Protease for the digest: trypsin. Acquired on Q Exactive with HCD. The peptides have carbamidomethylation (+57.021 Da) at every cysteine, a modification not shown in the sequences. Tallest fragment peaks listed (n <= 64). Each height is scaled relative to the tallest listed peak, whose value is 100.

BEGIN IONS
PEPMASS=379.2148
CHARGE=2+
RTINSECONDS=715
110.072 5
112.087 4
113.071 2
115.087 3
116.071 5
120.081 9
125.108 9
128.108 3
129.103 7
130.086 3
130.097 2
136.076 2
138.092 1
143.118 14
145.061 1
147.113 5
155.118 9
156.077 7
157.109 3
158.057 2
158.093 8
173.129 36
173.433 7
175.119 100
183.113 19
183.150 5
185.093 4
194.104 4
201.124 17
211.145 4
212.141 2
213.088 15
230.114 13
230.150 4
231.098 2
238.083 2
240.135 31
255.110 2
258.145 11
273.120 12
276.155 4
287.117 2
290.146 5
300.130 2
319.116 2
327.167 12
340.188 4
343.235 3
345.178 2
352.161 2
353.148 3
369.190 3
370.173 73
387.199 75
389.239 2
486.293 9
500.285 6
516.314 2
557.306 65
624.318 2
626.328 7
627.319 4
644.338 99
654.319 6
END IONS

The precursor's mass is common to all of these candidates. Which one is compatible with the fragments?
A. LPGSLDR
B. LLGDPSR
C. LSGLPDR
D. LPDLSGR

Result: C, LSGLPDR. The counts of b and y ions that match are 4 for A, 2 for B, 8 for C and 3 for D.

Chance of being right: 99%
What each peak is: [(175.12, "y1 +R"), (290.15, "y2 +D"), (387.20, "y3 +P"), (500.29, "y4 +L"), (557.31, "y5 +G"), (644.34, "y6 +S"), (201.12, "b2 +LS"), (258.15, "b3 +G"), (157.11, "y1-H2O"), (158.09, "y1-NH3"), (273.12, "y2-NH3"), (369.19, "y3-H2O"), (370.17, "y3-NH3"), (626.33, "y6-H2O"), (183.11, "b2-H2O"), (240.14, "b3-H2O"), (173.13, "a2"), (230.15, "a3"), (145.06, "internal SG"), (183.15, "internal LP-CO"), (185.09, "internal PD-CO"), (211.15, "internal LP"), (213.09, "internal PD"), (112.09, "Imm-R-NH3")]